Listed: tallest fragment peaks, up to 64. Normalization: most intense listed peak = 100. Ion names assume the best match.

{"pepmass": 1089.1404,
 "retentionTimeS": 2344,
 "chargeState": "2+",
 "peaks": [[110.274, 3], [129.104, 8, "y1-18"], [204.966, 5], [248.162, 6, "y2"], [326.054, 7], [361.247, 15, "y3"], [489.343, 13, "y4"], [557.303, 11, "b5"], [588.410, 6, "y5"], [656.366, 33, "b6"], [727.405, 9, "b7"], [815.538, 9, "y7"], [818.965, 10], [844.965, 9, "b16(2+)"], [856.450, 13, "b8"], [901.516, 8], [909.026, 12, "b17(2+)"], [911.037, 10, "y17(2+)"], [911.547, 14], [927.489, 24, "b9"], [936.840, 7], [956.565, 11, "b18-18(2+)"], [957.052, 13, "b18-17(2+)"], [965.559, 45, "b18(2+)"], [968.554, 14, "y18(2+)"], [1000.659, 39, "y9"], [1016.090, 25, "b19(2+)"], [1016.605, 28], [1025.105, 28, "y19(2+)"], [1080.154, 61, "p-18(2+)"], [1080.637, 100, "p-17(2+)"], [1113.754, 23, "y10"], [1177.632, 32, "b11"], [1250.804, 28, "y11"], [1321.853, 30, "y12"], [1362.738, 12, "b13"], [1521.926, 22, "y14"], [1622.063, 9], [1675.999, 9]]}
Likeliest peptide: KLDEAVAEAHLGKLNVKLTK
How sure: very strong
Mods: none
Precursor error: +3.8 ppm
Protein match: Adenosylhomocysteinase (AHCY, P23526)
Position in protein: 389-408
Protein's organism: Homo sapiens

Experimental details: Material from Homo sapiens was analysed. Protease for the digest: trypsin. The peptide ions were fragmented by HCD.